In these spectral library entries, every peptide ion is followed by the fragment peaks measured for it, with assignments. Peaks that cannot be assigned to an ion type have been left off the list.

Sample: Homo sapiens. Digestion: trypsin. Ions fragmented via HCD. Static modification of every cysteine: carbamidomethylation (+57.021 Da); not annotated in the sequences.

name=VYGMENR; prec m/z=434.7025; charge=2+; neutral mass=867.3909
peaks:
136.076 -- 483 [Y immonium]
158.092 -- 11 [y1-17]
175.119 -- 40 [y1]
221.092 -- 23 [YG internal]
235.144 -- 354 [a2]
263.138 -- 47 [b2]
272.135 -- 40 [y2-17]
289.162 -- 118 [y2]
320.161 -- 30 [b3]
385.168 -- 18 [y6^2]
401.178 -- 17 [y3-17]
418.204 -- 44 [y3]
549.244 -- 65 [y4]
588.253 -- 14 [y5-18]
589.240 -- 43 [y5-17]
606.266 -- 999 [y5]
751.313 -- 12 [y6-18]
752.305 -- 16 [y6-17]
769.329 -- 377 [y6]
How sure: 99%